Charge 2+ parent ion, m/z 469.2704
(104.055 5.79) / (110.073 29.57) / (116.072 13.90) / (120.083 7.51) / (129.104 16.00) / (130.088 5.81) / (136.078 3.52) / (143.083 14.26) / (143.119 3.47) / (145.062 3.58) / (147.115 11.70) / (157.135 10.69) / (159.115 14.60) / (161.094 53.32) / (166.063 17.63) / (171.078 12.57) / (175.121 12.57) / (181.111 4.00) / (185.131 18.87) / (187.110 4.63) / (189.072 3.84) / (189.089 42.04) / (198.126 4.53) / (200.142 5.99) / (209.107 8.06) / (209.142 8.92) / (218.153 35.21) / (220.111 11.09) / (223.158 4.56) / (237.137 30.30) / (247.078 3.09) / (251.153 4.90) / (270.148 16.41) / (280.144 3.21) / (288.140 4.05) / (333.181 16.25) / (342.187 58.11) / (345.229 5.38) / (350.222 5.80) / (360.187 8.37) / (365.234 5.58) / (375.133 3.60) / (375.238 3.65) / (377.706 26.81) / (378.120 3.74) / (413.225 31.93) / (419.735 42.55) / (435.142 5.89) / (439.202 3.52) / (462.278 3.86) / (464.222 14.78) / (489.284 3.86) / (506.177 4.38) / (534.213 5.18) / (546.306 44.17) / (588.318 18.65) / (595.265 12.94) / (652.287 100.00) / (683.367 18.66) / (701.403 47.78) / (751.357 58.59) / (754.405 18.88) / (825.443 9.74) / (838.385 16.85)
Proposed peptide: VHLNEGIR 0.95
Modified residues: none | Molecular formula: C40H68N14O12 | Theoretical neutral mass: 936.5141 Da | Intensity explained: 19% | Cleavages seen: 5 of 7 | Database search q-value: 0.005 | Neutral mass: 936.526 Da | Specificity: one end was not made by the enzyme | Stretches of unproven order: N4-E5, G6-I7
Fragment matches:
| m/z | ion |
|---|---|
| 110.07 | H immonium |
| 175.12 | y1 |
| 209.14 | a2 |
| 237.14 | b2 |
| 345.23 | y3 |
| 350.22 | b3 |
| 419.74 | y7++ |
| 588.32 | y5 |
| 701.40 | y6 |

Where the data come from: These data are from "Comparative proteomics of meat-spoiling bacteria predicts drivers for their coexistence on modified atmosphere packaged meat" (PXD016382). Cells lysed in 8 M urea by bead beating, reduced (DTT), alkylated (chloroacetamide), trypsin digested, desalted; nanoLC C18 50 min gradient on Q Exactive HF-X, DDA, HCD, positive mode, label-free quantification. The sample: material: bacterial cells; medium: meat simulation medium; time: exponential growth phase. Cleaved with trypsin. Spectra were acquired by HCD fragmentation; the instrument was Q Exactive HF-X.